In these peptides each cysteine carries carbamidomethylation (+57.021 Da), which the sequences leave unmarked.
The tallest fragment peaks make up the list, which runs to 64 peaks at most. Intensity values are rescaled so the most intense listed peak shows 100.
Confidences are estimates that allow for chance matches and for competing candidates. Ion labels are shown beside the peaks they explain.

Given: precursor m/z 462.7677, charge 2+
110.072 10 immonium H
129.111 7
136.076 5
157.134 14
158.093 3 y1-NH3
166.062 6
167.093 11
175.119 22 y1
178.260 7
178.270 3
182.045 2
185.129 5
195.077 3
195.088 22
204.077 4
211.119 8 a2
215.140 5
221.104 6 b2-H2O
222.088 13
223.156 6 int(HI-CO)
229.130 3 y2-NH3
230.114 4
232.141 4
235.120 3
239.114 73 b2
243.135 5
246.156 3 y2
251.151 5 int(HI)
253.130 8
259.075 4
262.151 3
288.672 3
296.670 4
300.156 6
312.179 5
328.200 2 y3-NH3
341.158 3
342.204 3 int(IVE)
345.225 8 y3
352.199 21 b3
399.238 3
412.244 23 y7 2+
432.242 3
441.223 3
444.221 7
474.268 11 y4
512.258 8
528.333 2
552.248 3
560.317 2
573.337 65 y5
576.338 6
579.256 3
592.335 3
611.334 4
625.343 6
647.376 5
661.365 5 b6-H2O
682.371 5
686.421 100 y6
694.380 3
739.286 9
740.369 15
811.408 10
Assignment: THIVEVAR
Certainty: 99%
Not ruled out: nothing close
PTMs: none; Molecular formula: C40H69N13O12; Precursor mass error: +2.1 ppm; Share of listed intensity explained: 60%; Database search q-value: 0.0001; Protein: Calsymin transcriptional regulator, TetR family (casR, Q2JZC6); Location: 27-34; Taxon: Rhizobium etli; Order taken from the database: none
Probable second peptide in the scan: LADLAEHR [z=2] - b2 185.129, b3 300.156, y2 312.179, y3 441.223, y4 512.258, y5 625.343, y6 740.369, y7 811.408

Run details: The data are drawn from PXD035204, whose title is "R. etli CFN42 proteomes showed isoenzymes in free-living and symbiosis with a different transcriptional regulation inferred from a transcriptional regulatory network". The sample is from Rhizobium etli CFN 42. Proteins were cut into peptides with trypsin. Note that the data were acquired on LTQ with HCD fragmentation.